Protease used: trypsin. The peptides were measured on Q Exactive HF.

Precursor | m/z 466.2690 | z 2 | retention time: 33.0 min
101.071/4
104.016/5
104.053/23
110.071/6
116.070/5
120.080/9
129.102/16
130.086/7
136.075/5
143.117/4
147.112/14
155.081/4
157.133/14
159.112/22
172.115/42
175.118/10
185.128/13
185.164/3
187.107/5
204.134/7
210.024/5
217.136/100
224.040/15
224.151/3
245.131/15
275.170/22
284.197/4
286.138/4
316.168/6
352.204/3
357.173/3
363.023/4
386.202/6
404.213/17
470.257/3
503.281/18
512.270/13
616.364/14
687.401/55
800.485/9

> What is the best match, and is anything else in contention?
MIALVEGAK
Posterior probability: 99%

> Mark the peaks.
- 217.136: a2
- 687.401: y7
- 104.053: imm(M)
- 275.170: y3
- 503.281: y5
- 404.213: y4
- 129.102: y1-H2O
- 245.131: b2
- 157.133: int IA-CO
- 616.364: y6
- 147.112: y1
- 185.128: int IA
- 800.485: y8
- 130.086: y1-NH3
- 386.202: y4-H2O
- 316.168: b3
- 284.197: int ALV
- 286.138: int VEG
- 357.173: int VEGA

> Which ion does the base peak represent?
The signal at m/z 217.136 corresponds to a2, namely the first 2 residues (MI), charge 1+, minus CO.

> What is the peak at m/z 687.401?
The peak at m/z 687.401 is the ion y7, which here means the last 7 residues (ALVEGAK), charge 1+.

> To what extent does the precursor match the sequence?
By calculation the m/z is 466.2677, which means an error of +2.8 ppm.

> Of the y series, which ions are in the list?
y1, y3, y4, y5, y6, y7 and y8.